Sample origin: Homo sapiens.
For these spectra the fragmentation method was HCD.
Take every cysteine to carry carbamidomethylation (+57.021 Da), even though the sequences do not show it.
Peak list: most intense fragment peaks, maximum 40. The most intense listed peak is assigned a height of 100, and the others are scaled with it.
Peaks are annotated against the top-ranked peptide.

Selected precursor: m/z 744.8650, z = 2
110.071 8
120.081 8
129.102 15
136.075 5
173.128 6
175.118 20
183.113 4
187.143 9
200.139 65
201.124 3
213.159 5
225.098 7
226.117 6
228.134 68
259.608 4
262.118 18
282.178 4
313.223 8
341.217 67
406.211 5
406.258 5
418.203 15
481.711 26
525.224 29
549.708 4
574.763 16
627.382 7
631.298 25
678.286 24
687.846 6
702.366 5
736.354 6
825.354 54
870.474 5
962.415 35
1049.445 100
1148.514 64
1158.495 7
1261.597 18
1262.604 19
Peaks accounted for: y(1) 175.118 | y(3) 418.203 | y(5) 678.286 | y(6) 825.354 | y(7) 962.415 | y(7)++ 481.711 | y(8) 1049.445 | y(8)++ 525.224 | y(9) 1148.514 | y(9)++ 574.763 | y(10) 1261.597 | y(10)++ 631.298 | y(11)++ 687.846 | b(2) 228.134 | b(3) 341.217 | a(2) 200.139 | a(3) 313.223 | precursor-NH3++ 736.354 | internal LV 213.159 | internal SH 225.098 | immonium H 110.071 | immonium F 120.081 | y(10) isotope 1262.604
Candidate: NLLVSHFMENER, 0.99
Elemental formula: C64H101N19O20S
Intensity explained: 86%
Protein: Ephexin-1 (NGEF, Q8N5V2)
Residues: 293-304
Order not shown by the fragments: M8-E9, N10-E11